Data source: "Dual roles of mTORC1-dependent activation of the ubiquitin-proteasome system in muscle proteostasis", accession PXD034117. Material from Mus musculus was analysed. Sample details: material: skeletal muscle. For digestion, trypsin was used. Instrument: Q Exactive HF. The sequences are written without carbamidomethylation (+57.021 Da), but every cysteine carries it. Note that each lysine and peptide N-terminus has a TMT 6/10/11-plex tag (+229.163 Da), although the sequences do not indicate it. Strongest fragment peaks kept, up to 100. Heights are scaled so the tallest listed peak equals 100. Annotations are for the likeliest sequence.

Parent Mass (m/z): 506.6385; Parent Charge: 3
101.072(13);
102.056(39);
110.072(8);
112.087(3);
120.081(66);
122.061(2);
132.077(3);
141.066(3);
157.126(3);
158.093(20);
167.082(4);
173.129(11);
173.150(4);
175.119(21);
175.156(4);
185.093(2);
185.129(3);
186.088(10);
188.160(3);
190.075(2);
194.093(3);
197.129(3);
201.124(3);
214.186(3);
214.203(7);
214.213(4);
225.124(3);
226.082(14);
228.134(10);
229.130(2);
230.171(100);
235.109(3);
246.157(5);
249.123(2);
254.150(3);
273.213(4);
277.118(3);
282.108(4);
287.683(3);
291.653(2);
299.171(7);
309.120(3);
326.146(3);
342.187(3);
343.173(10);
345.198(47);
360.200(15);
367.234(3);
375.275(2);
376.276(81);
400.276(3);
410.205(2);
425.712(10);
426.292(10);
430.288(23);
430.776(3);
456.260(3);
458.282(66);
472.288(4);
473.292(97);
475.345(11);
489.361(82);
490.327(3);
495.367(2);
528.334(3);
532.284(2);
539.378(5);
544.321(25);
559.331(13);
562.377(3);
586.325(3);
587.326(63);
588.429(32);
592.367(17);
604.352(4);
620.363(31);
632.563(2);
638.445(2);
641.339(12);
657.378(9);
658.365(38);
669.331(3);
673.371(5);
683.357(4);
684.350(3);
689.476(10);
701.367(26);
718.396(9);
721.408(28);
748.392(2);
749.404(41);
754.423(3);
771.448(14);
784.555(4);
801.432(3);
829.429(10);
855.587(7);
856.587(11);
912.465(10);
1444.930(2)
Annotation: {"imm. Q": 101.072, "imm. E": 102.056, "whole tag": 230.171, "b1": 345.198, "y1": 376.276, "a2": 430.288, "b2": 458.282, "y2": 489.361, "a3": 559.331, "b3": 587.326, "y3": 588.429, "a4": 673.371, "b4-H2O": 683.357, "y4": 689.476, "b4": 701.367, "a5": 801.432, "b5": 829.429, "b6-H2O": 912.465}
Assignment: DIENQTVLK (99%)
Elemental formula: C61[13C]8H118N14[15N]2O21; Intensity explained: 46%; Bond coverage: 8 of 8; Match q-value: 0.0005; Residues whose order the peaks leave open: none